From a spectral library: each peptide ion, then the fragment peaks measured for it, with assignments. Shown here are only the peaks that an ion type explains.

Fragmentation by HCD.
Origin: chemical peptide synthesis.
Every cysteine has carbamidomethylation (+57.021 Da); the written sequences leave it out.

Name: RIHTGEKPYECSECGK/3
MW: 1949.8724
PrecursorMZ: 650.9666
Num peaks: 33
110.071 8 imm H
129.102 100 y1-H2O
130.086 12 y1-NH3
147.113 15 y1
186.122 9 y2-H2O
204.134 22 y2
233.128 39 int(PY-CO)
261.123 20 int(PY)
347.683 13 b6++
364.165 37 y3
390.164 11 int(PYE)
402.728 14 b7-H2O++
407.252 21 b3
411.732 19 b7++
460.262 18 b8++
493.204 9 y4
541.789 9 b9++
565.216 45 y9++
565.319 15 b5
580.239 18 y5
606.312 11 b10++
645.293 23 parent-NH3+++
666.367 29 a6
677.330 10 b6-NH3
694.364 76 b6
740.269 34 y6
794.356 10 b13++
805.430 13 b7-NH3
822.458 86 b7
851.299 15 y7-H2O
869.314 41 y7
1032.381 36 y8
1129.430 62 y9
Conf.: high, 99%